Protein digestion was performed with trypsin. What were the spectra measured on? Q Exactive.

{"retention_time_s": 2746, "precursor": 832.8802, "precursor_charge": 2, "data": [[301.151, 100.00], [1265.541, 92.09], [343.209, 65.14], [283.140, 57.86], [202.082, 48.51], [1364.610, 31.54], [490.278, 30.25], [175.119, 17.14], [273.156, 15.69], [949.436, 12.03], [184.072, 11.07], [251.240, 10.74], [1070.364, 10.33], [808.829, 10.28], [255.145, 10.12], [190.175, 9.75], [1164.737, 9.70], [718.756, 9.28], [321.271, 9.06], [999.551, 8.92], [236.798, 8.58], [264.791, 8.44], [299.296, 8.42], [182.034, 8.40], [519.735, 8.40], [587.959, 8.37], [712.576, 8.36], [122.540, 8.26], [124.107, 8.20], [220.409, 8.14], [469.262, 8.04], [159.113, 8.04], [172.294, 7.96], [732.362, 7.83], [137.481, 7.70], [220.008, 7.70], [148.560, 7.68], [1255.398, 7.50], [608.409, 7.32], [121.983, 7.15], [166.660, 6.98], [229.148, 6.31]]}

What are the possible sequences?
NSVVSNDDNTEFPAR
Probability correct: 99%

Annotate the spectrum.
175.119  y1
343.209  y3
490.278  y4
949.436  y8
1265.541  y11
1364.610  y12
202.082  b2
301.151  b3
184.072  b2-H2O
283.140  b3-H2O
273.156  a3

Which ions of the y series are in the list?
y1, y3, y4, y8, y11 and y12.

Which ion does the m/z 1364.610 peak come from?
The annotation at m/z 1364.610 is y12, which stands for the last 12 residues (VSNDDNTEFPAR), charge 1+.

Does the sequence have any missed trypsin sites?
None present.